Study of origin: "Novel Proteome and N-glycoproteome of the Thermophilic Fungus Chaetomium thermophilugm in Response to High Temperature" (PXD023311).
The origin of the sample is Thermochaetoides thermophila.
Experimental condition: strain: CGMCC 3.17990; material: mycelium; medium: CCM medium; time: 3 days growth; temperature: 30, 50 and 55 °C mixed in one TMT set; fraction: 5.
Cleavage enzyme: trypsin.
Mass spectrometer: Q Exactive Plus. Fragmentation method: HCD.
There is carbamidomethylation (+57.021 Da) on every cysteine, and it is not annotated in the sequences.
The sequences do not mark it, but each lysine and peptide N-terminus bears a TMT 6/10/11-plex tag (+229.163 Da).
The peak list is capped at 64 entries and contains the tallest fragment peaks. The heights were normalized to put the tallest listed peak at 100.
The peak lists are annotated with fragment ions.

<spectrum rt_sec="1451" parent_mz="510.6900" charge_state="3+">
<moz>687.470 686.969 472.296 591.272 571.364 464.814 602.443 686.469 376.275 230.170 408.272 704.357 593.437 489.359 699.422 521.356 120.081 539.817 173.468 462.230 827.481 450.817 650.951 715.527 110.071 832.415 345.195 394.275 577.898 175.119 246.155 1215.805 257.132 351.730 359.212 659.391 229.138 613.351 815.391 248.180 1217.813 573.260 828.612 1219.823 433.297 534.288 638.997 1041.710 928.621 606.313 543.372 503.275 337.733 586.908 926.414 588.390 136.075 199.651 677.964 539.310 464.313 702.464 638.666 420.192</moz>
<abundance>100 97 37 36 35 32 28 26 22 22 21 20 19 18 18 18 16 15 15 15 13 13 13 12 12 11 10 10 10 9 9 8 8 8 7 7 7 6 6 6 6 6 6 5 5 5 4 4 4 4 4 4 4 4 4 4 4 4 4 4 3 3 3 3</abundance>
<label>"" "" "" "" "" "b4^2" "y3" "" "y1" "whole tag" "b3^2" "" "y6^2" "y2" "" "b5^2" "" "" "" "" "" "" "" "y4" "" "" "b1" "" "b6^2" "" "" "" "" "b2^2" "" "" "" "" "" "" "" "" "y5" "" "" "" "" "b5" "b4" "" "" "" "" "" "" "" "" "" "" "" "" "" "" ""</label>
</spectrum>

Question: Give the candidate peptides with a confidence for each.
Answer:
- DKLILLK	0.99

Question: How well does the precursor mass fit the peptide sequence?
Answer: -2.8 ppm, based on a calculated m/z of 510.6914.

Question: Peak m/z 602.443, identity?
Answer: m/z 602.443 is labelled y3, which refers to the last 3 residues (LLK), charge 1+.

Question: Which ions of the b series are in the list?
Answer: b1, b2, b3, b4, b5 and b6.

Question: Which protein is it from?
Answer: Uncharacterized protein (CTHT_0063700, G0SEG8, Chaetomium thermophilum), residues 26 to 32.